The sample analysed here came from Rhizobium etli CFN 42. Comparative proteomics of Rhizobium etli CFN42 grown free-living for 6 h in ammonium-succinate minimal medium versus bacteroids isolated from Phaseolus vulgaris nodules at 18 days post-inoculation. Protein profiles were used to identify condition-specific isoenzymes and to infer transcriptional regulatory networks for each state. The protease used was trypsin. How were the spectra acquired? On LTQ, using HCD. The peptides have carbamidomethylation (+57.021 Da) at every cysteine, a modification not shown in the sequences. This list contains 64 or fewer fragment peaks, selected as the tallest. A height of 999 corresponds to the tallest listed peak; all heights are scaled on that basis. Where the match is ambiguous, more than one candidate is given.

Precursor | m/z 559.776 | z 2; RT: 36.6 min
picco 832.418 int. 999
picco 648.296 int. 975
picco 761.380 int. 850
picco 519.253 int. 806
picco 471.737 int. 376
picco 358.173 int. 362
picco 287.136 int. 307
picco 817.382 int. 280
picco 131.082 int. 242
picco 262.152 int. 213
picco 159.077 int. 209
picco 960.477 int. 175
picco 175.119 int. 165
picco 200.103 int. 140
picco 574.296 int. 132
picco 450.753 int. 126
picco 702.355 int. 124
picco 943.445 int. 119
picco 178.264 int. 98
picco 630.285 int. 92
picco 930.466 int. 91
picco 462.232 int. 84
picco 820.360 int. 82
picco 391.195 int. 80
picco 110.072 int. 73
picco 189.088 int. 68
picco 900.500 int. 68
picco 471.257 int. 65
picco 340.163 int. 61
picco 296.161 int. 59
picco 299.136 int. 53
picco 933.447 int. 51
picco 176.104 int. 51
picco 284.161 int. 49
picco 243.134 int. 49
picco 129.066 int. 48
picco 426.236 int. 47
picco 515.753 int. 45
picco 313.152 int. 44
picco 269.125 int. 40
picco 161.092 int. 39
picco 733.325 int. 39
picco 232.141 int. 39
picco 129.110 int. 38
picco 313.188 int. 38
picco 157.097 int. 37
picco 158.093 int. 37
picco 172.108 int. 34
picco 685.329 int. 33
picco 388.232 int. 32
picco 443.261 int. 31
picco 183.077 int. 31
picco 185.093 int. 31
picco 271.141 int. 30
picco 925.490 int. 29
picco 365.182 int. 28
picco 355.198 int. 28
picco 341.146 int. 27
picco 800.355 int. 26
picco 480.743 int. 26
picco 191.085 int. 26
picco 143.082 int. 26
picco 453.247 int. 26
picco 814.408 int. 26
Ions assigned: y1-NH3 (158.093); a2 (161.092); y1 (175.119); b2 (189.088); b3-H2O (284.161); y3 (388.232); y5 (574.296); y6-NH3 (685.329); y6 (702.355); y7-NH3 (800.355); y7 (817.382); y8 (930.466)
Proposed sequence: STIDQGEVNR, very likely
PTMs: none
Calculated mass: 1117.5364 Da
Explained intensity: 12%
Backbone bonds with an ion: 6 of 9
Species: Rhizobium etli
Precursor neutral mass: 1117.537 Da
Order not fixed by the main ion series: S1-T2, G6-E7, V8-N9